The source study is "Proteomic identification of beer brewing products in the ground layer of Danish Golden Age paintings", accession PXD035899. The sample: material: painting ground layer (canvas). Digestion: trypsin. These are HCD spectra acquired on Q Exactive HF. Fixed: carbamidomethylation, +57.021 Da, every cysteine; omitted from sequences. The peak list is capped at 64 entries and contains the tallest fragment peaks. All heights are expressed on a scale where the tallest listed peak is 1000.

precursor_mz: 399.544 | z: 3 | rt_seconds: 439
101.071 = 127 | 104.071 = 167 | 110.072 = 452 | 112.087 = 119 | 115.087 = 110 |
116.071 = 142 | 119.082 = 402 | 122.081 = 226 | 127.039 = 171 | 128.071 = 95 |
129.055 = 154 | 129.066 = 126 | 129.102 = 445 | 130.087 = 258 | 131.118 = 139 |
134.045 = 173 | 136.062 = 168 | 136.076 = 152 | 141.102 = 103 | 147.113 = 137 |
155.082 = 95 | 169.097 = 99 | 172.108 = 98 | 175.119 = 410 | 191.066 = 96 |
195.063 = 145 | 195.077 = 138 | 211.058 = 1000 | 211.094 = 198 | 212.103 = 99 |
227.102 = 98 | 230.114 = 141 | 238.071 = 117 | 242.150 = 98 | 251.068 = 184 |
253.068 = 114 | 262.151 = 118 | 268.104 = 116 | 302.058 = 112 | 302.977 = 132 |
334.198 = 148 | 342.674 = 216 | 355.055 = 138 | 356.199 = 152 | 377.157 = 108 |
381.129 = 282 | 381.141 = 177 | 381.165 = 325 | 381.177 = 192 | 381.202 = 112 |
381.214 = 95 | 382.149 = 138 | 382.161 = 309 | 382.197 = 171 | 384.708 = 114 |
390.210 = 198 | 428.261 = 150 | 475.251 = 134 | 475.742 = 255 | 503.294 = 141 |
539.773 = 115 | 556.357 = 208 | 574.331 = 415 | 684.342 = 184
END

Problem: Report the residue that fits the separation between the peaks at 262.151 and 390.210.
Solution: The gap comes to 128.059. The residue that fits is glutamine (Q), residue mass 128.059.

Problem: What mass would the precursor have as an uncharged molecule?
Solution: 1195.610 Da, i.e. (m/z − 1.00728) × 3.

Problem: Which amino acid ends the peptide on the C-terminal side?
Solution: R, that is, arginine.

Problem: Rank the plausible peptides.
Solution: TQQAGHAIQSR [firm]

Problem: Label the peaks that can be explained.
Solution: 175.119 -> y1; 262.151 -> y2; 390.210 -> y3; 503.294 -> y4; 574.331 -> y5; 356.199 -> y6++; 384.708 -> y7++; 230.114 -> b2; 475.251 -> y9-H2O++; 475.742 -> y9-NH3++; 539.773 -> y10-NH3++; 212.103 -> b2-H2O; 101.071 -> immonium Q; 110.072 -> immonium H; 112.087 -> immonium R-NH3

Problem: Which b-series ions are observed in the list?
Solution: b2.

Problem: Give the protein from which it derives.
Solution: Oleosin (35D7.3, I3NM41, Triticum aestivum), residues 154 to 164; the same sequence is also encoded elsewhere (other genes: 2).